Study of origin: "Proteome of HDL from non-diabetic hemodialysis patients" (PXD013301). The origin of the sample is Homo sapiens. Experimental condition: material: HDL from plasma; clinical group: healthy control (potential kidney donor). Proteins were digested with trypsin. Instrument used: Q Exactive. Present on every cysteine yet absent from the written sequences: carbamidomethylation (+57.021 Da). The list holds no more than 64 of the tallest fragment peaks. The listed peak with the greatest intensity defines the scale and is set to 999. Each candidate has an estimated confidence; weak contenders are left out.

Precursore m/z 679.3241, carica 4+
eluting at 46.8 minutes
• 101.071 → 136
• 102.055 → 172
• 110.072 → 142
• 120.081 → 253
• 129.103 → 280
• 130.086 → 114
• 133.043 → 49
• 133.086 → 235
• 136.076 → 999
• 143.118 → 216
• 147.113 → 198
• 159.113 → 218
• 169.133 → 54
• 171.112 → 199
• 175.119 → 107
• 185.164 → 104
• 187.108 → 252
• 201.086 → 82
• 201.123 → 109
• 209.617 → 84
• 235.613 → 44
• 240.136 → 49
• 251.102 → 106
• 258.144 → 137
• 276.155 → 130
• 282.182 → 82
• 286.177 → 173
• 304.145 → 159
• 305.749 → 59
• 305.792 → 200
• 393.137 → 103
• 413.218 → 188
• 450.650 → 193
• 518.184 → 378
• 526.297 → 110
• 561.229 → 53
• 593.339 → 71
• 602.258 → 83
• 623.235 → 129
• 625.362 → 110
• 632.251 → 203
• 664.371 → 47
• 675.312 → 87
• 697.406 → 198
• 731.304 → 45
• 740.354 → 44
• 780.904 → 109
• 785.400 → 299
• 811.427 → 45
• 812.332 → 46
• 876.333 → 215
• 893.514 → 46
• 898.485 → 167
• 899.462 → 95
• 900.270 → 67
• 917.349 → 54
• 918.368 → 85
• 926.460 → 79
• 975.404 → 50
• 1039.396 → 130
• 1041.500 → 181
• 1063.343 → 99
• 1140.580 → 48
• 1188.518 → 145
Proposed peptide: RM[Oxidation]PCAEDYLSVVLNQLCVLHEK + an aluminium ion in place of three protons (+23.958 Da) (site open)
Conf.: very likely, 90%
What each peak is:
147.113: y1
276.155: y2
413.218: y3
526.297: y4
625.362: y5
785.400: y6
898.485: y7
1140.580: y9
304.145: b2
561.229: b4
393.137: b6^2+
450.650: b7^2+
1063.343: b8
632.251: b10^2+
731.304: b12^2+
129.103: y1-H2O
130.086: y1-NH3
258.144: y2-H2O
623.235: b10-H2O^2+
286.177: int(SVV)
101.071: imm. Q
102.055: imm. E
110.072: imm. H
133.043: imm. C(cam)
136.076: imm. Y